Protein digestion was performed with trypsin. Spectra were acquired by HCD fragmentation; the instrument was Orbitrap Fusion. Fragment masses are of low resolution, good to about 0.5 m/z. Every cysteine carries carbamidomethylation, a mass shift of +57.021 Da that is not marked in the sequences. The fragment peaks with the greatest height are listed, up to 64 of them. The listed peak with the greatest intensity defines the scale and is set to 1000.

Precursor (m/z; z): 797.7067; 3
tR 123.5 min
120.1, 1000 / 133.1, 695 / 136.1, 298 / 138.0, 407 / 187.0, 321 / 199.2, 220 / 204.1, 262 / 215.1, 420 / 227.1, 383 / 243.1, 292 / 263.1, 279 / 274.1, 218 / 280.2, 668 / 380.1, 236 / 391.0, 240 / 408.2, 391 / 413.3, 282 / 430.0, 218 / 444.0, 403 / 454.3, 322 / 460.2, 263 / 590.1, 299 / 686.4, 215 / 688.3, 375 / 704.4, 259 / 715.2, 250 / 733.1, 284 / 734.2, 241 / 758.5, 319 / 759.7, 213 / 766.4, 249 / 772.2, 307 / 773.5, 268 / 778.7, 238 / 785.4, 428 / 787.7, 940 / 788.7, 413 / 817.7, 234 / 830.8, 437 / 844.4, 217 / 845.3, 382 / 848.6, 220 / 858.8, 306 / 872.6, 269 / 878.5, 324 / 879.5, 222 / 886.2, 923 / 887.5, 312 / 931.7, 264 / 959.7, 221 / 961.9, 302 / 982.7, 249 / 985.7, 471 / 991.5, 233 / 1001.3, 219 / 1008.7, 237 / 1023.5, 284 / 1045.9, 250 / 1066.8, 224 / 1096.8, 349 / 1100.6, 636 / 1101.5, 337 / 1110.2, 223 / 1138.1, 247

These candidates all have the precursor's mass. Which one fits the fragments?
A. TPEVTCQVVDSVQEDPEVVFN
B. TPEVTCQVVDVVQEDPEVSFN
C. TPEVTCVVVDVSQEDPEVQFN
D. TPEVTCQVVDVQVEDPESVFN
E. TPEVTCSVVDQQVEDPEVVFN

Result: C, TPEVTCVVVDVSQEDPEVQFN. Counting the matched b and y ions gives 5 for A, 4 for B, 11 for C, 4 for D and 5 for E.

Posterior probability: 0.99
Peak annotations: 133.1 is y1, 280.2 is y2, 408.2 is y3, 199.2 is b2, 688.3 is b6, 985.7 is b9, 1100.6 is b10, 878.5 is b16++, 263.1 is y2-NH3, 120.1 is imm. F, 1101.5 is b10 iso1